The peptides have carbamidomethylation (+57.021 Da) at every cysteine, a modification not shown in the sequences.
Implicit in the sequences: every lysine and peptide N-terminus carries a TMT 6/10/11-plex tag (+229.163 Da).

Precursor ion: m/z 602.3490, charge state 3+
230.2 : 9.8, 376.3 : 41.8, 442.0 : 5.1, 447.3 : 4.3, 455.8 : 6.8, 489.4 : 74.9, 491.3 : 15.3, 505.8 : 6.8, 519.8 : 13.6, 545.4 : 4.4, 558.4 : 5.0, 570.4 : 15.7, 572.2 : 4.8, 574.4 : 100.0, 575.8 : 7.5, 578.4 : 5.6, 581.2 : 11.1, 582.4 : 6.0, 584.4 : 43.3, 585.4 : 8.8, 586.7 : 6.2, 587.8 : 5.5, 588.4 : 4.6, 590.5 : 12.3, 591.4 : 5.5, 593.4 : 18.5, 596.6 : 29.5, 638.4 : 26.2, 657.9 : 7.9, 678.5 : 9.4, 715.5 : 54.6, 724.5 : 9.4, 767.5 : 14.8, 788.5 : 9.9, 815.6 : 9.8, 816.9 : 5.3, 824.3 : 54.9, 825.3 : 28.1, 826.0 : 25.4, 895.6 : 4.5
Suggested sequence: LRPVSQQEFDK - high, 99%
PTMs: only the fixed ones | Formula: C75[13C]8H135N19[15N]2O23 | Precursor mass error: +0.2 ppm | Explained intensity: 33% | Bonds covered: 5 of 10 | Protein: G-patch domain and KOW motifs-containing protein (GPKOW, Q92917) | Organism: Homo sapiens | Neutral mass: 1804.025 Da | Termini: one end was not made by the enzyme
Peak annotations: y1 = 376.3, b6++ = 455.8, y2 = 491.3, b7++ = 519.8, b3-H2O = 578.4, b8++ = 584.4, y3 = 638.4, b9++ = 657.9, b4-NH3 = 678.5, b10++ = 715.5, y4 = 767.5, y5 = 895.6

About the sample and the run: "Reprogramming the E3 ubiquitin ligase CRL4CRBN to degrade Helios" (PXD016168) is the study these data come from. Taxon: Homo sapiens. Conditions of this sample: run type: fraction series; strain: Jurkat; material: cells; health: T-cell acute lymphoblastic leukemia cell line; time: 4 hours; tmt channels: vehicle (DMSO) x3, ALV1 1 µM, ALV2 1 µM; fraction: 17. The digest was prepared with trypsin. The instrument was Orbitrap Fusion Lumos, and the fragmentation method was CID. Fragment tolerance: 0.5 m/z.